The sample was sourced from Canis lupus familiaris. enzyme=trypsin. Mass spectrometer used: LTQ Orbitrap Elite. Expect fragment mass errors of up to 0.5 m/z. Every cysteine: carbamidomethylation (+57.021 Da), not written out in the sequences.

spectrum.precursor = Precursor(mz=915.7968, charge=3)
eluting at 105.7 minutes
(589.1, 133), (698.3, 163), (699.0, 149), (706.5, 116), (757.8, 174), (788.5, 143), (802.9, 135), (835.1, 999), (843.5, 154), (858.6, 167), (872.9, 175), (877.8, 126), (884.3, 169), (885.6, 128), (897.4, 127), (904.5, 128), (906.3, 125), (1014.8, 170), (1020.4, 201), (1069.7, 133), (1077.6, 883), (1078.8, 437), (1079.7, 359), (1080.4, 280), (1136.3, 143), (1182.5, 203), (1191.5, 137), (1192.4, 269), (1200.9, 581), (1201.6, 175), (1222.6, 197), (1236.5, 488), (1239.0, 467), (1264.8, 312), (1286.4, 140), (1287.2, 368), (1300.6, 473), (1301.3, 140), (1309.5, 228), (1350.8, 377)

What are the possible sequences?
LRLPQVSPADSGEYVCRVENEAGAK
Match confidence: 99%

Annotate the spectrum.
589.1 y6, 698.3 y12^2, 757.8 b14^2 or b20^3, 788.5 y22^3, 835.1 y15^2, 1014.8 b18^2, 1020.4 y19^2, 1069.7 y20^2, 1077.6 b10, 1078.8 b10 isotope, 1136.3 b20^2, 1182.5 y22^2, 1200.9 b21^2, 1236.5 b22^2, 1239.0 y23^2, 1264.8 b23^2, 1300.6 b24^2, 1350.8 b13

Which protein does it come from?
Basement membrane-specific heparan sulfate proteoglycan core protein (HSPG2, A0A8C0RAX9), residues 2041 to 2065 (shared; other genes: 1).

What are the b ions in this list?
b10, b13, b18, b20, b21, b22, b23 and b24.